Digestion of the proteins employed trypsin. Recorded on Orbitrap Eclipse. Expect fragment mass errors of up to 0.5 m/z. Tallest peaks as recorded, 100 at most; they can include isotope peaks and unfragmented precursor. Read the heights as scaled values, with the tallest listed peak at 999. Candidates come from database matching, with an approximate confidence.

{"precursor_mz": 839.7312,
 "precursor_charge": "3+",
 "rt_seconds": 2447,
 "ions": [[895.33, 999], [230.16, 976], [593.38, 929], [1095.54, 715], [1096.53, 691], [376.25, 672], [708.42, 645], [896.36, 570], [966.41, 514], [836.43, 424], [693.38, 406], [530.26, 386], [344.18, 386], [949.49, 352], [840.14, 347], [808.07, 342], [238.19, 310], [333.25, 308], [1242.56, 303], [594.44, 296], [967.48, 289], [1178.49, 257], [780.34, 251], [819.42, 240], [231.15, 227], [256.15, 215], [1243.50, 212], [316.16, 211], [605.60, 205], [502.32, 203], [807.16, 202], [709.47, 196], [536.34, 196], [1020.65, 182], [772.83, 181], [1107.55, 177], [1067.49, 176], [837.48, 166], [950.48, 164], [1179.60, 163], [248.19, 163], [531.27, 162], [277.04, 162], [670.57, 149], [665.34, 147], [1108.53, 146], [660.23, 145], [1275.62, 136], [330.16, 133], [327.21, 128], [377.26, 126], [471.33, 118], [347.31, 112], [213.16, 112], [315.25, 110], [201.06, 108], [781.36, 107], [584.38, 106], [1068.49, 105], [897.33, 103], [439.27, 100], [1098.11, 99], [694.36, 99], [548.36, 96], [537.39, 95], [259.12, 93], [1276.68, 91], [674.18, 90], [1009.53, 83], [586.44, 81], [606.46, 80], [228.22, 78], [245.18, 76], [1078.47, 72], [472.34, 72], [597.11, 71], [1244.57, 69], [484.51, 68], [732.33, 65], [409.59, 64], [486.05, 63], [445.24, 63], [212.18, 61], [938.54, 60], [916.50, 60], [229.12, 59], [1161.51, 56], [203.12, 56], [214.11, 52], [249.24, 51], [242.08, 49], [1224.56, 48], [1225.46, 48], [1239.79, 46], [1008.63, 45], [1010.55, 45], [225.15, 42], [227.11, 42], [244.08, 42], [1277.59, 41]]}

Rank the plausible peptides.
(+229.16)-NWYSDAEM(+15.99)PASALQDGC(+57.02)K(+229.16) (confidence 0.99)

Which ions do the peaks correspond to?
316.16: a_1
344.18: b_1
376.25: y_1
377.26: y_1 iso1
502.32: a_2
530.26: b_2
531.27: b_2 iso1
536.34: y_2
593.38: y_3
594.44: y_3 iso1
665.34: a_3
670.57: b_9^2
693.38: b_3
694.36: b_3 iso1
708.42: y_4
709.47: y_4 iso1
780.34: b_4
781.36: b_4 iso1
819.42: y_5-NH3
836.43: y_5
837.48: y_5 iso1
895.33: b_5
896.36: b_5 iso1
938.54: a_6
949.49: y_6
950.48: y_6 iso1
966.41: b_6
967.48: b_6 iso1
1020.65: y_7
1067.49: a_7
1095.54: b_7
1107.55: y_8
1108.53: y_8 iso1
1161.51: y_9-NH3
1178.49: y_9
1179.60: y_9 iso1
1224.56: b_8-H2O
1242.56: b_8
1243.50: b_8 iso1
1275.62: y_10
1276.68: y_10 iso1

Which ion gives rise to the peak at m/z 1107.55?
The peak at m/z 1107.55 belongs to y_8, i.e. the last 8 residues (SALQDGCK), charge 1+.

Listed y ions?
y1, y2, y3, y4, y5, y6, y7, y8, y9 and y10.

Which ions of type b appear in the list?
b1, b2, b3, b4, b5, b6, b7, b8 and b9.

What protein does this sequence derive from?
Alkaline phosphatase (Alpi, F8VPQ6), residues 187 to 204.